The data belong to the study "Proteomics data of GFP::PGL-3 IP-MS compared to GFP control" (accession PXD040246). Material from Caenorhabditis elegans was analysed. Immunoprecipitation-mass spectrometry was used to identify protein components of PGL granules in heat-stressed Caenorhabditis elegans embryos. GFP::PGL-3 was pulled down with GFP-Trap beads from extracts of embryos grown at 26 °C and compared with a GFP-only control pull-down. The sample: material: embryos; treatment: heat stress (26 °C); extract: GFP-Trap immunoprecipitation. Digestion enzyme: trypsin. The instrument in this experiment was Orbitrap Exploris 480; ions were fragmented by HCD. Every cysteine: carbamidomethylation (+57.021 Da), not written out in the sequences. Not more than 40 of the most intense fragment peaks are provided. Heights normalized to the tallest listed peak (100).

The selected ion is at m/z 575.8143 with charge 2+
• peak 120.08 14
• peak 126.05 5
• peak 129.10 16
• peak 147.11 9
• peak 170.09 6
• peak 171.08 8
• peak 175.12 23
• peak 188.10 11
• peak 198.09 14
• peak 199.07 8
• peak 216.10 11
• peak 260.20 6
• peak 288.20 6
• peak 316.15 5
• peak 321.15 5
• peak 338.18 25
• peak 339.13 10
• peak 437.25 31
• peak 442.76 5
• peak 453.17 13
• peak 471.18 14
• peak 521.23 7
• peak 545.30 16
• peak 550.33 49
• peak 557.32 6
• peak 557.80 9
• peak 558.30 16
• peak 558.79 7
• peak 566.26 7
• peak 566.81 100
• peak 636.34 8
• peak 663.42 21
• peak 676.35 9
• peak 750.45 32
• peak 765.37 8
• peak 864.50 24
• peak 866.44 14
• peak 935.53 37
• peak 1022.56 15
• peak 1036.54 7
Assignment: QSANSLLVYR
Posterior probability: 0.99
Runners-up: none
Modifications: none; Chemical formula: C50H83N15O16; Calculated mass: 1149.6142 Da; Intensity explained: 66%; Cleavages seen: 9 of 9; Organism: Caenorhabditis elegans; Neutral mass: 1149.614 Da
Peak identities: y1 (175.12) | a2 (188.10) | b2-H2O (198.09) | b2-NH3 (199.07) | b2 (216.10) | y2-NH3 (321.15) | y2 (338.18) | y3 (437.25) | b5-NH3 (471.18) | y4 (550.33) | precursor-H2O++ (566.81) | y5 (663.42) | y6 (750.45) | y7 (864.50) | y8 (935.53) | y9 (1022.56)